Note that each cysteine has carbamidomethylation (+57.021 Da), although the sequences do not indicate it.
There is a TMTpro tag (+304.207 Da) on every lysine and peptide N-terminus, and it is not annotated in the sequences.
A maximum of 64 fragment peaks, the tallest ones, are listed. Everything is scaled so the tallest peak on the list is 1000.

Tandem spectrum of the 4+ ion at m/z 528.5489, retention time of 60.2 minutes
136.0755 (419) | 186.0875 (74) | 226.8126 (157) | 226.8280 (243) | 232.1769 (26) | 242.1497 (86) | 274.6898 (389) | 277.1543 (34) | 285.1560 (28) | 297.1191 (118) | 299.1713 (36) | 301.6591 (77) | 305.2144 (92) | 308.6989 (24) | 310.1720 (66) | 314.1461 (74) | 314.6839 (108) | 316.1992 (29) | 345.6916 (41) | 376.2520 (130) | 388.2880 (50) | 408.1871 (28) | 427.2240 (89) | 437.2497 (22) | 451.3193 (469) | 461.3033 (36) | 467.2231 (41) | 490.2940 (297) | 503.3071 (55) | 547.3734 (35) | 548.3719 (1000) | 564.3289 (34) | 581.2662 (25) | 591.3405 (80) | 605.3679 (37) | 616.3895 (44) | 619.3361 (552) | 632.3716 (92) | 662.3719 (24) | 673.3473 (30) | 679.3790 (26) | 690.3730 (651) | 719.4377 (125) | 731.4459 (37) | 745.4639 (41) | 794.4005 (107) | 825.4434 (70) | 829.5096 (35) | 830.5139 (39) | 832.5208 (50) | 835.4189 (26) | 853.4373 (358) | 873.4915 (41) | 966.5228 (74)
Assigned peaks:
451.32 → y1
548.37 → y2
274.69 → y2^2
719.44 → y4
832.52 → y5
376.25 → b1
490.29 → b2
619.34 → b3
690.37 → b4
853.44 → b5
966.52 → b6
673.35 → b4-NH3
835.42 → b5-H2O
591.34 → a3
825.44 → a5
186.09 → QG internal
242.15 → LQ internal
277.15 → YL internal
285.16 → LGN internal
299.17 → LQG internal
314.15 → QGQ internal
136.08 → Y immonium
305.21 → whole tag
Peptide: ANEAYLQGQLGNPK [0.99]
Modified residues: only the fixed ones | Chemical formula: C81[13C]14H153N21[15N]4O28 | Mass error: -0.1 ppm | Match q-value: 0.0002 | Observed mass: 2110.166 Da | Residues the ladder does not order: Q7-Q9, G11-N12

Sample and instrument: Peptides were produced with trypsin as the protease. Acquired on Orbitrap Fusion Lumos.